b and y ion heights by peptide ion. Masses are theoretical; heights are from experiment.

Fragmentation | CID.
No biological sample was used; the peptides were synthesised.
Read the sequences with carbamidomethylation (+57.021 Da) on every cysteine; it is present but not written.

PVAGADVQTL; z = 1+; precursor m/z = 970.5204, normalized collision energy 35
325.187	50	b4
396.224	130	b5
511.251	699	b6
610.320	589	b7
703.362	110	y7
738.378	999	b8
774.399	350	y8
839.426	629	b9
873.468	20	y9

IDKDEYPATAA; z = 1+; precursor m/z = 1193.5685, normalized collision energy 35
357.213	10	b3
430.230	110	y5
472.240	50	b4
593.293	110	y6
764.346	949	b6
861.399	40	b7
932.436	190	b8
965.457	180	y9
1033.484	529	b9
1080.484	50	y10
1104.521	999	b10

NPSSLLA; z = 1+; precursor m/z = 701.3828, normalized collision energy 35
299.135	20	b3
386.167	20	b4
403.255	10	y4
499.251	210	b5
587.340	70	y6
612.335	999	b6

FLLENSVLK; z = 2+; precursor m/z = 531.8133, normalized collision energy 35
260.197	30	y2
261.160	300	b2
374.244	40	b3
401.737	20	y7^2+
446.297	20	y4
503.286	20	b4
560.340	60	y5
689.383	130	y6
802.467	350	y7
803.430	999	b7
916.514	30	b8

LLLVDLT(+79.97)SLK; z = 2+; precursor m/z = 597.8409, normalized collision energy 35
227.175	460	b2
260.197	20	y2
340.259	280	b3
347.229	80	y3
439.328	170	b4
484.757	220	y8^2+
528.243	110	y4
541.299	120	y9^2+
554.355	120	b5
641.327	60	y5
667.439	90	b6
756.354	529	y6
848.453	20	b7
855.422	559	y7
935.485	10	b8
968.506	999	y8
1048.569	20	b9
1081.590	30	y9

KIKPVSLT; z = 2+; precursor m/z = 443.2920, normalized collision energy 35
233.150	74	y2
242.186	149	b2
283.705	21	b5^2+
320.182	32	y3
370.281	999	b3
379.245	85	y7^2+
383.763	914	b7^2+
419.250	32	y4
467.334	11	b4
516.303	244	y5
566.402	138	b5
644.398	255	y6
653.434	96	b6
757.482	393	y7
766.519	223	b7

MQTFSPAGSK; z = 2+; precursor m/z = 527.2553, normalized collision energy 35
260.106	316	b2
291.166	13	y3
361.154	89	b3
362.203	13	y4
459.256	51	y5
461.735	63	y9^2+
508.222	38	b4
546.288	139	y6
595.254	25	b5
693.357	228	y7
794.404	999	y8
907.398	13	b9
922.463	38	y9

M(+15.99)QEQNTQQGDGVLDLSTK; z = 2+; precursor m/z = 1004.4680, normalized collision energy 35
335.193	307	y3
405.144	141	b3
448.277	423	y4
533.202	230	b4
563.304	551	y5
647.245	205	b5
676.388	845	y6
681.349	13	y13^2+
748.293	179	b6
775.456	141	y7
802.400	38	y15^2+
832.477	999	y8
866.921	90	y16^2+
876.352	205	b7
930.950	51	y17^2+
947.504	192	y9
1061.432	38	b9
1132.584	628	y11
1176.459	448	b10
1233.480	64	b11
1260.643	333	y12
1332.548	333	b12
1361.691	500	y13
1445.633	218	b13
1475.734	410	y14
1560.659	307	b14
1603.792	205	y15
1673.744	295	b15
1732.835	179	y16
1760.776	77	b16
1861.823	26	b17

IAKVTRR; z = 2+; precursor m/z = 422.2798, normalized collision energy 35
175.119	879	y1
185.128	100	b2
266.172	40	y4^2+
313.223	240	b3
330.219	779	y5^2+
331.220	280	y2
335.224	40	b6^2+
365.738	999	y6^2+
412.292	539	b4
432.268	280	y3
513.340	120	b5
531.336	420	y4
659.431	120	y5
669.441	759	b6
730.468	40	y6

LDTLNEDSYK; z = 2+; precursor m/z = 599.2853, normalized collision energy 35
229.118	366	b2
310.176	67	y2
330.166	200	b3
397.208	333	y3
443.250	100	b4
485.230	366	y8^2+
512.235	233	y4
542.743	100	y9^2+
557.293	133	b5
641.278	266	y5
686.336	67	b6
755.321	999	y6
801.362	67	b7
868.405	266	y7
969.452	932	y8
1051.458	33	b9
1084.479	100	y9